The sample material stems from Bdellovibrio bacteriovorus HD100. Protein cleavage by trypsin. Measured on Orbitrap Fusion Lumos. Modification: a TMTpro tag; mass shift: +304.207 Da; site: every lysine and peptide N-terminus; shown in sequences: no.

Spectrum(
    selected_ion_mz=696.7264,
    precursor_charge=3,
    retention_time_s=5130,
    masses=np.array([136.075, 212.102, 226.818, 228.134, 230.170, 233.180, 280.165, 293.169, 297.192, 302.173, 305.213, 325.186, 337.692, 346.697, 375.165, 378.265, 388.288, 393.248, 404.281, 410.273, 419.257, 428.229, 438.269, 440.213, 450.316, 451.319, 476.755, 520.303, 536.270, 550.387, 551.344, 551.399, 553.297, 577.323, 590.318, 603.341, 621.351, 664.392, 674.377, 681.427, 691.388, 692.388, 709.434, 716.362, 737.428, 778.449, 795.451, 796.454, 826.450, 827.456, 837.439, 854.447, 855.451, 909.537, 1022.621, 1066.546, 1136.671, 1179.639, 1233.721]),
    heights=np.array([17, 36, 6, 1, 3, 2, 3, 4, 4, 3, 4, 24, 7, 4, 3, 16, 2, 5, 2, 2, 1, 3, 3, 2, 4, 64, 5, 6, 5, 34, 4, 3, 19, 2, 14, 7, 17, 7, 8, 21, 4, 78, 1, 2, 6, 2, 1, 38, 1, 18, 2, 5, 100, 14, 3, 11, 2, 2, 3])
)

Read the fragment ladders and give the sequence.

Precursor: m/z 696.7264; charge: 3+; neutral mass: 2087.157 Da.

With water plus a proton (19.018) as the starting point, the y ladder from the C-terminus reads:
y1 451.319: +432.301 = K(+304.21)
y2 550.387: +99.068 = V
y3 681.427: +131.040 = M
y4 796.454: +115.027 = D
y5 909.537: +113.083 = L/I
y6 1022.621: +113.084 = L/I
y7 1136.671: +114.050 = N
y8 1233.721: +97.050 = P
MH+ minus the last y ion: 854.44 = residues left unassigned

The b ladder begins at 1.007 (a proton) and is read from the N-terminus:
b 419.257: +418.250 = maybe N, or G + G, after taking off the terminal +304.21
b 520.303: +101.046 = T
b 621.351: +101.048 = T
b 692.388: +71.037 = A
b 855.451: +163.063 = Y
b 1066.546: +211.095 = a mass that would fit N + P
b 1179.639: +113.093 = L/I

The steps fix <gap 418.250>TTAYPNLLDMVK, where a mass stands for residues that they leave open. L stands for leucine or isoleucine, which have the same mass.

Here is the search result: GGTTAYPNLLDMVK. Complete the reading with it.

The gap of 418.250 is [+304.2071]-GG, calculated 418.250.
Calculated mass 2087.158 Da; observed 2087.157 Da.

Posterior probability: 0.99
Assignments:
ion	m/z
y1	451.32
y2	550.39
y3	681.43
y4	796.45
y5	909.54
y6	1022.62
y7	1136.67
y8	1233.72
b2	419.26
b3	520.30
b4	621.35
b5	692.39
b6	855.45
b8	1066.55
b9	1179.64
y4-H2O	778.45
y12-H2O++	826.45
b4-H2O	603.34
b5-H2O	674.38
b6-H2O	837.44
a5	664.39
a6	827.46
PN internal	212.10
NL internal	228.13
PNL internal	325.19
YPN internal	375.17
PNLL internal	438.27
PNLLD internal	553.30
imm. Y	136.08
whole tag	305.21